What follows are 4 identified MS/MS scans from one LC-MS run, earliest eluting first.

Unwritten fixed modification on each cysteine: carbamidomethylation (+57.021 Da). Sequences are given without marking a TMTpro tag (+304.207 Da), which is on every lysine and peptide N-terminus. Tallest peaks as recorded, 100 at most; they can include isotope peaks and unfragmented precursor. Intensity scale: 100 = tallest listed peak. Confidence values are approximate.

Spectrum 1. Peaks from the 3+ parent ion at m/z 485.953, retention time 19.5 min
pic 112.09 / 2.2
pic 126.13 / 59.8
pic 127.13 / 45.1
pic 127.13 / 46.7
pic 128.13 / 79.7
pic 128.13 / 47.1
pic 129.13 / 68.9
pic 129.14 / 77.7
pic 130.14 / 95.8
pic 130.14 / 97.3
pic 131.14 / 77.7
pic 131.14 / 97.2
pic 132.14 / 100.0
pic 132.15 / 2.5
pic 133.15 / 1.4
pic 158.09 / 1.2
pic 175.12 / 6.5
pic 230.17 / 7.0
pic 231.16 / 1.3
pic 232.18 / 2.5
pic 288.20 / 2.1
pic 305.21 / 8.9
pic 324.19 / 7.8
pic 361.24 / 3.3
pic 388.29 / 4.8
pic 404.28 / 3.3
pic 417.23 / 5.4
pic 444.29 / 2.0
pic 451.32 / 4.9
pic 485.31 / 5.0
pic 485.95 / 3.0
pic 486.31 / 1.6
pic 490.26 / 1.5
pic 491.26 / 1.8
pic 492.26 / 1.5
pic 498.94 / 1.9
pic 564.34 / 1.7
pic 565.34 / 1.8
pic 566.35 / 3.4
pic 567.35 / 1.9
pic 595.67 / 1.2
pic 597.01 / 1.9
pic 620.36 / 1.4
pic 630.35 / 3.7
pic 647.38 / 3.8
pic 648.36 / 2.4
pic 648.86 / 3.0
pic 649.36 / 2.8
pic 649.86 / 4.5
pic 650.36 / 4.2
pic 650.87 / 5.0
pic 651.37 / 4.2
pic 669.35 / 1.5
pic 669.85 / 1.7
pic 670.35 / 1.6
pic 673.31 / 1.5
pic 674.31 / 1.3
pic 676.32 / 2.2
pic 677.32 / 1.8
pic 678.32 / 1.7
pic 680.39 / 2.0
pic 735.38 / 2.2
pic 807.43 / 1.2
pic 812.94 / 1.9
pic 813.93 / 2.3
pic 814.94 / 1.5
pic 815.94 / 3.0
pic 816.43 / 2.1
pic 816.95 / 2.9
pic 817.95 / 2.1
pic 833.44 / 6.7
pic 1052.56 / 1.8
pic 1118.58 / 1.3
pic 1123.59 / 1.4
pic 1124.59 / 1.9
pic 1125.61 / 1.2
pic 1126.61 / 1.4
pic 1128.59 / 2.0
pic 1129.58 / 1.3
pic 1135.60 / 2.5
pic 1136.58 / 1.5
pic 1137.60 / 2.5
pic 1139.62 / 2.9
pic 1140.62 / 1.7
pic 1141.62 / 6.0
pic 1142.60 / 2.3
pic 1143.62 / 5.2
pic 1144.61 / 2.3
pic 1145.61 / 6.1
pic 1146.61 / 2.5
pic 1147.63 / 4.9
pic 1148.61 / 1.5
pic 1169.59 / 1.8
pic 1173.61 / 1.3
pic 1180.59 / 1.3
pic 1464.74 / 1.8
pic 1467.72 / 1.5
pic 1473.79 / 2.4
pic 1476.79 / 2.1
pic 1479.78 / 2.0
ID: VSEDKNR 90%
Mods: only the fixed ones | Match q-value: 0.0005
Fragment assignments: y1 (175.12) | y3^2 (361.24) | y6 (1052.56) | b1 (404.28) | b3 (620.36) | b4 (735.38) | y1-NH3 (158.09) | precursor^3 (485.95) | imm. R-NH3 (112.09) | tag ion (305.21) | reporter (126.13) | reporter (127.13) | reporter (127.13) | reporter (128.13) | reporter (128.13) | reporter (129.13) | reporter (129.14) | reporter (130.14) | reporter (130.14) | reporter (131.14) | reporter (131.14) | reporter (132.14) | reporter (132.15) | reporter (133.15)

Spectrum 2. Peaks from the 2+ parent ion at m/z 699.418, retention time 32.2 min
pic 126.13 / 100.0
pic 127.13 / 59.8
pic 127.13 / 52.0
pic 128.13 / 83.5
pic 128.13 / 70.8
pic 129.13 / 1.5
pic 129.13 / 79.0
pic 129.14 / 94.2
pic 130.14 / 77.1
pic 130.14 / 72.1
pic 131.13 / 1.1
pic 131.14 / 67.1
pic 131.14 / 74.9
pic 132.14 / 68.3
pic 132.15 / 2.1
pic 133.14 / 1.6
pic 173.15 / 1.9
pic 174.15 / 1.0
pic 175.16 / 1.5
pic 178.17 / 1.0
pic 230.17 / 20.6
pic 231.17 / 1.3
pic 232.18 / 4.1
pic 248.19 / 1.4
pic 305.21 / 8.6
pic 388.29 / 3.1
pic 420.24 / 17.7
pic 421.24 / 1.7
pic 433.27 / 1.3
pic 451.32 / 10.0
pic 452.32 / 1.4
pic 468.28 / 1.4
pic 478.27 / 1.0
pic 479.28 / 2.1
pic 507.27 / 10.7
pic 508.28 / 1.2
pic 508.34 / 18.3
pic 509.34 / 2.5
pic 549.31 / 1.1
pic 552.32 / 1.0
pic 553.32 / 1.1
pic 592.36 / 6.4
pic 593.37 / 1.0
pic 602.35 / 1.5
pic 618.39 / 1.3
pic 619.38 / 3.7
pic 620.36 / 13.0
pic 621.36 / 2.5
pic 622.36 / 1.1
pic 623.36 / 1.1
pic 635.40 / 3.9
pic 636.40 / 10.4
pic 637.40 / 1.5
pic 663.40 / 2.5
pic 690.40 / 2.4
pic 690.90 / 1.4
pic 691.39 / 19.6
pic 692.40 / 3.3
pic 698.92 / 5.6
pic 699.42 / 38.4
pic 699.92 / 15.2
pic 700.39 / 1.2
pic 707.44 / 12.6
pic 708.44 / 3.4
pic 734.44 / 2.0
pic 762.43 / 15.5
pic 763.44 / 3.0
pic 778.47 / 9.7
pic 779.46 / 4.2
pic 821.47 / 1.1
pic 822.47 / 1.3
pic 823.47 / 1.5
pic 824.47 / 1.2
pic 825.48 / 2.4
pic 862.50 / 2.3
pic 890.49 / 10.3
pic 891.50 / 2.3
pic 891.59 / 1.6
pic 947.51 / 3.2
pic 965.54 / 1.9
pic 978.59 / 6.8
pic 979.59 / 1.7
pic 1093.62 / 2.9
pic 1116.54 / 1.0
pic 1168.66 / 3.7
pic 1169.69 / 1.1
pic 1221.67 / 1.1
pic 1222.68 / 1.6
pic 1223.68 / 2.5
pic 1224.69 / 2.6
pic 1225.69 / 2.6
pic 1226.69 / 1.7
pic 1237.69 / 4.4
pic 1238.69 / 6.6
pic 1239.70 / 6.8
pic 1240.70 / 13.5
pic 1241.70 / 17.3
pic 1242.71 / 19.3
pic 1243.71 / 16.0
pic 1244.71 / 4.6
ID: DSLAAQGK 99%
Mods: only the fixed ones | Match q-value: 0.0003
Fragment assignments: y1 (451.32) | y2 (508.34) | y3 (636.40) | y4 (707.44) | y5 (778.47) | y7 (978.59) | b1 (420.24) | b2 (507.27) | b3 (620.36) | b4 (691.39) | b5 (762.43) | b6 (890.49) | b7 (947.51) | y3-H2O (618.39) | y3-NH3 (619.38) | b3-H2O (602.35) | a2 (479.28) | a3 (592.36) | a4 (663.40) | a5 (734.44) | a6 (862.50) | precursor-H2O^2 (690.40) | precursor^2 (699.42) | tag ion (305.21) | reporter (126.13) | reporter (127.13) | reporter (127.13) | reporter (128.13) | reporter (128.13) | reporter (129.13) | reporter (129.13) | reporter (129.14) | reporter (130.14) | reporter (130.14) | reporter (131.13) | reporter (131.14) | reporter (131.14) | reporter (132.14) | reporter (132.15) | reporter (133.14) | b1 M+1 (421.24) | y1 M+1 (452.32) | b2 M+1 (508.28) | y2 M+1 (509.34) | a3 M+1 (593.37) | b3 M+1 (621.36) | y3 M+1 (637.40) | precursor-H2O^2 M+1 (690.90) | b4 M+1 (692.40) | precursor^2 M+1 (699.92) | y4 M+1 (708.44) | b5 M+1 (763.44) | b6 M+1 (891.50) | y7 M+1 (979.59)

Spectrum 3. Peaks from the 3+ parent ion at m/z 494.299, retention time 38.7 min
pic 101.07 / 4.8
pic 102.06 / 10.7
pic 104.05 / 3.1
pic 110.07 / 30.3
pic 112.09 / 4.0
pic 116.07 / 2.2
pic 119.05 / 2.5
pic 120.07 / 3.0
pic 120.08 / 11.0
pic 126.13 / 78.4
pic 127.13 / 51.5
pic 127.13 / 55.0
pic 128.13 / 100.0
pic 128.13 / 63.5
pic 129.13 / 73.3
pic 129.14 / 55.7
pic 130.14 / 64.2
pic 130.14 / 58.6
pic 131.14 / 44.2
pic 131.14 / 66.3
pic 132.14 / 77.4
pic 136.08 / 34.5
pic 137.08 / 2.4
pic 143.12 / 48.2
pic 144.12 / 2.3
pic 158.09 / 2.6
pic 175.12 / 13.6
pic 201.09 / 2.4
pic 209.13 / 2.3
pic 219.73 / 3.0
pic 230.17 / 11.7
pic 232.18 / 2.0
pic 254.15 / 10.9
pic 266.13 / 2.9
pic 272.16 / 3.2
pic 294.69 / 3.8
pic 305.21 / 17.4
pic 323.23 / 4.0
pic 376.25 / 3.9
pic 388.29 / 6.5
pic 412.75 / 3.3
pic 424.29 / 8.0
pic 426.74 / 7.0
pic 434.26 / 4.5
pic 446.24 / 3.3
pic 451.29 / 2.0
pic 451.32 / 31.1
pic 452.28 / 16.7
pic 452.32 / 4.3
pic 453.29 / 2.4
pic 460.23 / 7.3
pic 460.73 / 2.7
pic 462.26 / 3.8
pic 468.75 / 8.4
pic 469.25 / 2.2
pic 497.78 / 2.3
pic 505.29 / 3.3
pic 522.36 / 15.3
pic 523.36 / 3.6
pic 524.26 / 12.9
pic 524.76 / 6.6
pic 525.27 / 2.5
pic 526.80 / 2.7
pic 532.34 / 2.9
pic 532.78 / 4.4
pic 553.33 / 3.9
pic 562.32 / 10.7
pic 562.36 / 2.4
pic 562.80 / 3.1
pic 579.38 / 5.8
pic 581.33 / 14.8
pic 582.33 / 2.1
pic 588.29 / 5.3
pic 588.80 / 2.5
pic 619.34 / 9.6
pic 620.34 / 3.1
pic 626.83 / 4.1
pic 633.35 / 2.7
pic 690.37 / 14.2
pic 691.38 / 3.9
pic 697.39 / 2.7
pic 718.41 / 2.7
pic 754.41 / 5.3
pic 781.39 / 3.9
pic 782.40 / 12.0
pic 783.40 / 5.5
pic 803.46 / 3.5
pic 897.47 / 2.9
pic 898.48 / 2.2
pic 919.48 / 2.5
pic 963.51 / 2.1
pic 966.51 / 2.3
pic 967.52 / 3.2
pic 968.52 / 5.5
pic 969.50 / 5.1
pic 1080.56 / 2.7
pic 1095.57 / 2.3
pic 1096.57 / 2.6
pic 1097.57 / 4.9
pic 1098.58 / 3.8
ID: EQAGLVQK 90%
Mods: only the fixed ones | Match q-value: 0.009
Fragment assignments: y1 (451.32) | y2 (579.38) | b1 (434.26) | b2 (562.32) | b3 (633.35) | b4 (690.37) | b5 (803.46) | y2-NH3 (562.36) | imm. Q (101.07) | imm. E (102.06) | tag ion (305.21) | reporter (126.13) | reporter (127.13) | reporter (127.13) | reporter (128.13) | reporter (128.13) | reporter (129.13) | reporter (129.14) | reporter (130.14) | reporter (130.14) | reporter (131.14) | reporter (131.14) | reporter (132.14) | y1 M+1 (452.32) | b4 M+1 (691.38)

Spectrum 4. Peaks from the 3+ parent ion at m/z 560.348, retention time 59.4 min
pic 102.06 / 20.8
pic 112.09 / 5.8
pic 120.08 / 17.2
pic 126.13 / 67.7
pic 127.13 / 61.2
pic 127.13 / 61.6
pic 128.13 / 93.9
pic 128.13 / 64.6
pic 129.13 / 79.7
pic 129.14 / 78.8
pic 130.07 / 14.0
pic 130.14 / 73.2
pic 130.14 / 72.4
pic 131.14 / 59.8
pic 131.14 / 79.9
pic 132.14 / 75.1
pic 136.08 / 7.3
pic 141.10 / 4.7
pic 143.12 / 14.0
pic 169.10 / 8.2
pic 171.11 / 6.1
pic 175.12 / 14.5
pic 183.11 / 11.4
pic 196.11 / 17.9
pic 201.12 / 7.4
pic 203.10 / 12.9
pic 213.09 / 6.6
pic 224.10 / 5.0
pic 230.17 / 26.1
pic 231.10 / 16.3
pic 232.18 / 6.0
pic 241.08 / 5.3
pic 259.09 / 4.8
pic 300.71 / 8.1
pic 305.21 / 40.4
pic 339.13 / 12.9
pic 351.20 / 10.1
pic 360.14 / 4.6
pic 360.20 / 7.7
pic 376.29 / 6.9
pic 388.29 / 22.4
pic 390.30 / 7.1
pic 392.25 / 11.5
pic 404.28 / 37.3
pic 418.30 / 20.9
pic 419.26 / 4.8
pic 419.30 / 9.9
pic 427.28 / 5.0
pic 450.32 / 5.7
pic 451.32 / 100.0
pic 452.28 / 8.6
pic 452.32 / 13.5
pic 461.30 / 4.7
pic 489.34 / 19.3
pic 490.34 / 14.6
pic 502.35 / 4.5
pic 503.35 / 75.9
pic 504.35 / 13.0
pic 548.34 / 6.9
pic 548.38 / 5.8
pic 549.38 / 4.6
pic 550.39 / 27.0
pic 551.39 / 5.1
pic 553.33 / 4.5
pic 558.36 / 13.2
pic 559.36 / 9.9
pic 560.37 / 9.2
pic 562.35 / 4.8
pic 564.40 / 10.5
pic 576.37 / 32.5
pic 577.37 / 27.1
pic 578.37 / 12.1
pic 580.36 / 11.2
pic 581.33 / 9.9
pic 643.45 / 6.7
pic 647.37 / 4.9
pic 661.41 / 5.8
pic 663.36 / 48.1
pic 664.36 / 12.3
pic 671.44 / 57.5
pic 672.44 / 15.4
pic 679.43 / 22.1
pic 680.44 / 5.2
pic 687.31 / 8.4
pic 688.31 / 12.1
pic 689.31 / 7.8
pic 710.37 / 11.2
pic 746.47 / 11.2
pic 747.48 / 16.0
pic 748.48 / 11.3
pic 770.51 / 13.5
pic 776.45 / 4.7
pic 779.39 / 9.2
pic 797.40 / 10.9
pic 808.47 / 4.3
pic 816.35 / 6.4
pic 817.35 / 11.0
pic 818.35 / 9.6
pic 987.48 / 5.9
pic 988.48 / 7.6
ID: VVPAVTEEVK 99%
Mods: only the fixed ones | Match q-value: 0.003
Fragment assignments: y1 (451.32) | y2 (550.39) | y3 (679.43) | y4 (808.47) | b1 (404.28) | b2 (503.35) | b4 (671.44) | b5 (770.51) | y3-H2O (661.41) | a1 (376.29) | a4 (643.45) | int. TEE (360.14) | imm. E (102.06) | tag ion (305.21) | reporter (126.13) | reporter (127.13) | reporter (127.13) | reporter (128.13) | reporter (128.13) | reporter (129.13) | reporter (129.14) | reporter (130.14) | reporter (130.14) | reporter (131.14) | reporter (131.14) | reporter (132.14) | y1 M+1 (452.32) | b2 M+1 (504.35) | y2 M+1 (551.39) | b4 M+1 (672.44) | y3 M+1 (680.44)

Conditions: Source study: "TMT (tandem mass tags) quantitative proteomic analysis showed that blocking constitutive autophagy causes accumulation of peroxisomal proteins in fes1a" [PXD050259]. Taxon: Arabidopsis thaliana. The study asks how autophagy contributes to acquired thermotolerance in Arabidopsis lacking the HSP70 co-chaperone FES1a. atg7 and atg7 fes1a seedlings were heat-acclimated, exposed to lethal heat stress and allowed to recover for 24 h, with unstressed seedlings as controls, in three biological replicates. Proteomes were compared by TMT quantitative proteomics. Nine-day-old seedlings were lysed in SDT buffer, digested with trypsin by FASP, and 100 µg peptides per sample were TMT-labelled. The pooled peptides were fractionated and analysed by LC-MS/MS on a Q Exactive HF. Recorded for this sample: material: seedlings; medium: MS solid medium. Proteins were subjected to digestion with trypsin. MS2 spectra: HCD, acquired on Q Exactive HF.